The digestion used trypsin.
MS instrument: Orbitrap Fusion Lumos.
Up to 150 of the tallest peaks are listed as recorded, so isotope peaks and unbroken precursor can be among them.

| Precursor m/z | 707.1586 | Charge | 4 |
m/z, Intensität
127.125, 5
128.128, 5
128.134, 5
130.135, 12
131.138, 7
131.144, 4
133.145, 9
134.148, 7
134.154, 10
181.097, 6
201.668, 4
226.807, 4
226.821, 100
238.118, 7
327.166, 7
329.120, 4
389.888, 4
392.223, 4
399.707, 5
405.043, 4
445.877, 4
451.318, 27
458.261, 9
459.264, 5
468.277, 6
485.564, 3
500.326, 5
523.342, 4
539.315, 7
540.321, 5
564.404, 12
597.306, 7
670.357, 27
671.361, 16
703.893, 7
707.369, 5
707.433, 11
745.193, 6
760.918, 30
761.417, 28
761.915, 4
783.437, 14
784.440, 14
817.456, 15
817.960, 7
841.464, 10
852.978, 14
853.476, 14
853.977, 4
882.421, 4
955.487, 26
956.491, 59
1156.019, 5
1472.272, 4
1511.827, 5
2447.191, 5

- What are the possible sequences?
  (tmtpro)-YK(tmtpro)VYEDNIAISEDLIK(tmtpro), almost certain

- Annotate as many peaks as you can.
  127.125 [reporter] | 128.128 [reporter] | 128.134 [reporter] | 130.135 [reporter] | 131.138 [reporter] | 131.144 [reporter] | 133.145 [reporter] | 134.148 [reporter] | 134.154 [reporter] | 451.318 [y1] | 468.277 [b1] | 500.326 [b3²⁺] | 564.404 [y2] | 703.893 [b6²⁺] | 760.918 [b7²⁺] | 761.417 [b7²⁺ isotope] | 761.915 [b7²⁺ 2nd isotope] | 817.456 [b8²⁺] | 817.960 [b8²⁺ isotope] | 852.978 [b9²⁺] | 853.476 [b9²⁺ isotope] | 853.977 [b9²⁺ 2nd isotope]

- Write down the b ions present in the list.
  b1, b3, b6, b7, b8 and b9.

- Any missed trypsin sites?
  Cleavage did not occur after K2; the total is 1.

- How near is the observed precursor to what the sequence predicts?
  By calculation the m/z is 707.1584, which means an error of +0.3 ppm.

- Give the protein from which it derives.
  Prolyl oligopeptidase family protein (Bd3466, Q6MHS4), residues 531 to 546.